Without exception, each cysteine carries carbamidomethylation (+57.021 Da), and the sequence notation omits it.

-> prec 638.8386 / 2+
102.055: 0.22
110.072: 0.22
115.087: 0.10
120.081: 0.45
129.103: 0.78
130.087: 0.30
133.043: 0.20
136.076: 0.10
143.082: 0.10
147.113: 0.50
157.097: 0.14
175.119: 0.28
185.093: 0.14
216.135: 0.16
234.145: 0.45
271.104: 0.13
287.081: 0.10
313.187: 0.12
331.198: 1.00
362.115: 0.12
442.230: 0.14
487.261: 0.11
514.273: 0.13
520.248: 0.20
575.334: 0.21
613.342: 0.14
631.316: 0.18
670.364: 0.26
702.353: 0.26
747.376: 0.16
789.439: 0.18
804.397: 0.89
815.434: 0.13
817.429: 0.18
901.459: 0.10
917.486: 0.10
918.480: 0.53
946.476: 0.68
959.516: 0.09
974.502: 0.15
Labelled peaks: 102.055 [immonium E]; 120.081 [immonium F]; 129.103 [y1-H2O]; 130.087 [y1-NH3]; 147.113 [y1]; 157.097 [int. VG]; 185.093 [int. PS]; 216.135 [y2-H2O]; 234.145 [y2]; 313.187 [y3-H2O]; 331.198 [y3]; 442.230 [y4-H2O]; 514.273 [b5]; 613.342 [b6]; 670.364 [b7]; 789.439 [a8]; 817.429 [b8]; 918.480 [a9]; 946.476 [b9]
Interpretation: RNGSVVGFEPSK, 0.99
Chemical formula: C55H89N17O18; Monoisotopic mass: 1275.6571 Da; Matched intensity: 62%; Backbone bonds with an ion: 7 of 11; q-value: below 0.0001; Neutral mass: 1275.663 Da
Likely co-fragmented peptide: GSCGIGGGIGGGSSR (2+, m/z 639.80): 175.119 [y1]; 362.115 [b4]; 520.248 [y6]; 747.376 [y9]; 804.397 [y10]; 917.486 [y11]; 974.502 [y12]

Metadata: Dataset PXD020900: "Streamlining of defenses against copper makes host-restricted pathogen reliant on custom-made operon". The sample material stems from Bordetella bronchiseptica. The sample was digested using trypsin. For these measurements the instrument was Q Exactive.